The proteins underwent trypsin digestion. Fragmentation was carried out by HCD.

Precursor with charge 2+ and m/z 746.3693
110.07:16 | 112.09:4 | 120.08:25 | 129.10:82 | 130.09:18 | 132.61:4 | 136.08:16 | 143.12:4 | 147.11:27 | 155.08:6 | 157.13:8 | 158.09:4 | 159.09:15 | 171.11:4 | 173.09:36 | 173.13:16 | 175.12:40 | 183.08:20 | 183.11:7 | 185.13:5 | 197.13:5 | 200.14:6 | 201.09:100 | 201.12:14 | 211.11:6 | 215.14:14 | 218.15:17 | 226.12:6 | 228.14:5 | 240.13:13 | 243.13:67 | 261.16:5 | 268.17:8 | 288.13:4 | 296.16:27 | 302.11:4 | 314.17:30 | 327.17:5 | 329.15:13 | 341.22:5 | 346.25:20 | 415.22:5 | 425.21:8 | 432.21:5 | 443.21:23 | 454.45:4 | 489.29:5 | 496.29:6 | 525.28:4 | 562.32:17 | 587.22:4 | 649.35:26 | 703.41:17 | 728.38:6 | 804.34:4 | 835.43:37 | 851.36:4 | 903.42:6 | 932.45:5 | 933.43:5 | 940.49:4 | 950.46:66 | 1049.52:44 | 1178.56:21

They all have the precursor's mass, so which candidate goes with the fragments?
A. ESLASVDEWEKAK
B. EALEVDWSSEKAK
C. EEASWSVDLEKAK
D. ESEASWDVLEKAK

Best fit: B
b and y ions matched to peaks: 3 for A, 12 for B, 4 for C and 3 for D.

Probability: 0.99
What each peak is: y1 at 147.11, y2 at 218.15, y3 at 346.25, y5 at 562.32, y6 at 649.35, y7 at 835.43, y8 at 950.46, y9 at 1049.52, y10 at 1178.56, b2 at 201.09, b3 at 314.17, b4 at 443.21, y1-18 at 129.10, y1-17 at 130.09, y2-18 at 200.14, y2-17 at 201.12, y8-18 at 932.45, y8-17 at 933.43, b2-18 at 183.08, b3-18 at 296.16, b4-18 at 425.21, a2 at 173.09, int. AL-28 at 157.13, int. AL at 185.13, int. LE-28 at 215.14, int. LE at 243.13, int. DW at 302.11, int. SSEK at 432.21, imm(W) at 159.09